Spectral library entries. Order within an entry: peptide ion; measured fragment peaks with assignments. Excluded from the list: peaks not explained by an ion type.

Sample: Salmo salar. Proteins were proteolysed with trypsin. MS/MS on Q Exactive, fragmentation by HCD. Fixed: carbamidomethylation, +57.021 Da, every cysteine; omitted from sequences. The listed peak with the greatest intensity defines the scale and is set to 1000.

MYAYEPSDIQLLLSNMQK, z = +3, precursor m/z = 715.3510
201.124 / 145 int. LS
202.083 / 188 int. SN
207.112 / 147 int. YA-CO
235.107 / 146 int. YA
242.150 / 102 int. IQ
258.145 / 153 y2-NH3
267.117 / 903 a2
275.171 / 155 y2
282.108 / 89 int. PSD-H2O
295.111 / 402 b2
300.119 / 555 int. PSD
333.122 / 86 int. SNM
364.152 / 144 int. AYE
366.148 / 565 b3
406.213 / 310 y3
413.202 / 272 int. PSDI
520.255 / 174 y4
541.261 / 299 int. PSDIQ
607.286 / 1000 y5
654.343 / 89 int. PSDIQL
658.258 / 345 b5
720.372 / 736 y6
946.540 / 372 y8
957.367 / 160 b8
1198.512 / 111 b10
Posterior probability: 99%

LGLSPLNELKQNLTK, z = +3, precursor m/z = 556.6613
129.102 / 912 y1-H2O
130.086 / 72 y1-NH3
143.118 / 492 a2
147.113 / 174 y1
171.113 / 806 b2
240.133 / 92 int. GLS-H2O
248.160 / 500 y2
258.146 / 195 int. GLS
325.186 / 227 int. PLN
357.176 / 107 int. LNE
585.333 / 135 y5-H2O
603.346 / 201 y5
640.864 / 231 y11-NH3(2+)
649.379 / 1000 y11(2+)
683.892 / 126 y12-H2O(2+)
692.890 / 778 y12(2+)
731.442 / 431 y6
777.951 / 130 y14(2+)
844.523 / 191 y7
973.580 / 169 y8
1070.575 / 185 y9-NH3
1087.604 / 455 y9
Posterior probability: 99%